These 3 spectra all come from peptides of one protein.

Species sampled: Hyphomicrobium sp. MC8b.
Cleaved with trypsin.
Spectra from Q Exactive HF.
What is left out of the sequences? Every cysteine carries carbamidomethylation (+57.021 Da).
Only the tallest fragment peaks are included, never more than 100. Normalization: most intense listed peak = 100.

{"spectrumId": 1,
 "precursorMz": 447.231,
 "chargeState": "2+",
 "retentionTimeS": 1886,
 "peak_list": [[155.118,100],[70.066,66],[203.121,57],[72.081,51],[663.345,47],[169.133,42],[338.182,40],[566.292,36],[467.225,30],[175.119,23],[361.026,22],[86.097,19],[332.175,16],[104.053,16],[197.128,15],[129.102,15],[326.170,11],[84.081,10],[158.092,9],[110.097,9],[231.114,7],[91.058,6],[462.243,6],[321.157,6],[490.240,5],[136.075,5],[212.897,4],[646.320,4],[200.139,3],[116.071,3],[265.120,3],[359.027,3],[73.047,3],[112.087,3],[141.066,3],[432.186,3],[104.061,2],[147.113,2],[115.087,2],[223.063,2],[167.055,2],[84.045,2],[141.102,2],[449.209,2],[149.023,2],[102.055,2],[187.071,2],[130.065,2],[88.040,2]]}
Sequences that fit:
* VMPVEYR | 99%
Annotated peaks: 175.119 -> y1; 338.182 -> y2; 467.225 -> y3; 566.292 -> y4; 663.345 -> y5; 332.175 -> y5++; 231.114 -> b2; 158.092 -> y1-NH3; 321.157 -> y2-NH3; 449.209 -> y3-H2O; 646.320 -> y5-NH3; 203.121 -> a2; 169.133 -> internal PV-CO; 197.128 -> internal PV; 326.170 -> internal PVE; 70.066 -> immonium P; 72.081 -> immonium V; 84.045 -> immonium E-H2O; 102.055 -> immonium E; 104.053 -> immonium M; 112.087 -> immonium R-NH3; 136.075 -> immonium Y

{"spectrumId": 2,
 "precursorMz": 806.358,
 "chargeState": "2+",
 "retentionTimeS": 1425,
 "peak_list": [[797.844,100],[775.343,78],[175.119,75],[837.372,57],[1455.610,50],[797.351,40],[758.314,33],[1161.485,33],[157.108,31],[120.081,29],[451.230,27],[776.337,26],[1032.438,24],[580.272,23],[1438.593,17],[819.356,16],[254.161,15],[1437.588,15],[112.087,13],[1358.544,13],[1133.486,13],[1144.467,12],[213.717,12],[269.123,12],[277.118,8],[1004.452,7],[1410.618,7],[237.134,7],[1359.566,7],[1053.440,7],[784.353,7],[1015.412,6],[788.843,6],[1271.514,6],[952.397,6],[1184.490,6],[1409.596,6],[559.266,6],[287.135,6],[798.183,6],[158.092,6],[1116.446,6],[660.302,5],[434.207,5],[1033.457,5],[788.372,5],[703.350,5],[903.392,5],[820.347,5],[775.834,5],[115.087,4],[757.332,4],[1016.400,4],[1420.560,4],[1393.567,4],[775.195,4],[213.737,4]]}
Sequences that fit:
* RPASM(ox)TDQEEFER | 99%
Annotated peaks: 175.119 -> y1; 451.230 -> y3; 580.272 -> y4; 837.372 -> y6; 952.397 -> y7; 1053.440 -> y8; 1358.544 -> y11; 1455.610 -> y12; 254.161 -> b2; 559.266 -> b5; 660.302 -> b6; 775.343 -> b7; 903.392 -> b8; 1032.438 -> b9; 1161.485 -> b10; 1437.588 -> b12; 157.108 -> y1-H2O; 158.092 -> y1-NH3; 287.135 -> y2-NH3; 434.207 -> y3-NH3; 819.356 -> y6-H2O; 820.347 -> y6-NH3; 1438.593 -> y12-NH3; 237.134 -> b2-NH3; 757.332 -> b7-H2O; 758.314 -> b7-NH3; 1015.412 -> b9-NH3; 1144.467 -> b10-NH3; 1420.560 -> b12-NH3; 1133.486 -> a10; 1409.596 -> a12; 797.351 -> precursor-H2O++; 797.844 -> precursor-NH3++; 277.118 -> internal EF; 112.087 -> immonium R-NH3; 120.081 -> immonium F

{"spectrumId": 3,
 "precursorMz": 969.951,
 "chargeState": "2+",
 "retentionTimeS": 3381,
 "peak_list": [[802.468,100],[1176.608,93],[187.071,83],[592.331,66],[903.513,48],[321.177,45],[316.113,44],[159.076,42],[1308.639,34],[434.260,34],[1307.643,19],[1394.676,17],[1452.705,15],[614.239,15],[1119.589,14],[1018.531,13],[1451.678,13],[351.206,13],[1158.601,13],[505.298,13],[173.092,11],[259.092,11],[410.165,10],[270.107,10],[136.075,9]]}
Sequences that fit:
* GEEATGSMGTDTPISALSSK | 99%
Annotated peaks: 321.177 -> y3; 434.260 -> y4; 505.298 -> y5; 592.331 -> y6; 802.468 -> y8; 903.513 -> y9; 1018.531 -> y10; 1119.589 -> y11; 1176.608 -> y12; 1307.643 -> y13; 1394.676 -> y14; 187.071 -> b2; 316.113 -> b3; 1158.601 -> y12-H2O; 614.239 -> b7-H2O; 159.076 -> a2; 173.092 -> internal AT; 259.092 -> internal EE

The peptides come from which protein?
Glutamate synthase [NADPH] large chain (SAMN04488557_0569, A0A1I7MWJ5, Hyphomicrobium facile).